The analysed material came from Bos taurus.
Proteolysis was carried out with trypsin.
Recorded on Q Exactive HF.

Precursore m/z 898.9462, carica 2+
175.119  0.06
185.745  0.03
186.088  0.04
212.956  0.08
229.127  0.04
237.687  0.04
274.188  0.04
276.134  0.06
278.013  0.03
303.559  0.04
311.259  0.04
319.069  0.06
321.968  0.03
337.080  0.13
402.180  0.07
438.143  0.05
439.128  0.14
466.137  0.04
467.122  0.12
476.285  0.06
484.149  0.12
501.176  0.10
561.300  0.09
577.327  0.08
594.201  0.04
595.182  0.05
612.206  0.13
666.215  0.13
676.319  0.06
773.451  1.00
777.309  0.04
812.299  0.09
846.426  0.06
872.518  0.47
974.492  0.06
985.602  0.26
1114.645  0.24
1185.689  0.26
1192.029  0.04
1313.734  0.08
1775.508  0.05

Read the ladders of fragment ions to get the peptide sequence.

In neutral form, the 2+ precursor at m/z 898.9462 has a mass of 1795.878 Da.

The y series goes from the C-terminus, and its starting value is water plus a proton (19.018):
y1 175.119: +156.101 = R
y2 274.188: +99.069 = V
y4 476.285: +202.097 = maybe A + M, or T + T; order not shown
y5 577.327: +101.042 = T
y7 773.451: +196.124 = maybe P + V; order not shown
y8 872.518: +99.067 = V
y9 985.602: +113.084 = L/I
y10 1114.645: +129.043 = E
y11 1185.689: +71.044 = A
y12 1313.734: +128.045 = Q
Subtracting the last y ion from MH+: 483.15 = a stretch that the mass alone does not identify

The b ions, taken from the N-terminus, build up from a proton (1.007):
b2 186.088: +185.081 = maybe A + N, or G + Q; order not shown
b3 337.080: +150.992 = C(+47.98)
b4 484.149: +147.069 = F
b5 612.206: +128.057 = Q
b7 812.299: +200.093 = maybe A + E; order not shown

Sequence with mass gaps: [185.081 Da]C(+47.98)FQAELV[196.124 Da]T[202.097 Da]VR. I and L are not distinguished.

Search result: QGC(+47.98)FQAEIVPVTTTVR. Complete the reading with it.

185.081 Da is QG, whose residues add up to 185.080.
196.124 Da is PV, whose residues add up to 196.121.
202.097 Da is TT, whose residues add up to 202.095.
The whole peptide comes to 1795.877 Da, against 1795.878 measured.

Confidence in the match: 0.90
Ions assigned:
175.119 → y1
186.088 → b2
274.188 → y2
276.134 → internal FQ
319.069 → b3-H2O
337.080 → b3
466.137 → b4-H2O
467.122 → b4-NH3
476.285 → y4
484.149 → b4
577.327 → y5
594.201 → b5-H2O
595.182 → b5-NH3
612.206 → b5
666.215 → b6-NH3
773.451 → y7
812.299 → b7
872.518 → y8
985.602 → y9
1114.645 → y10
1185.689 → y11
1313.734 → y12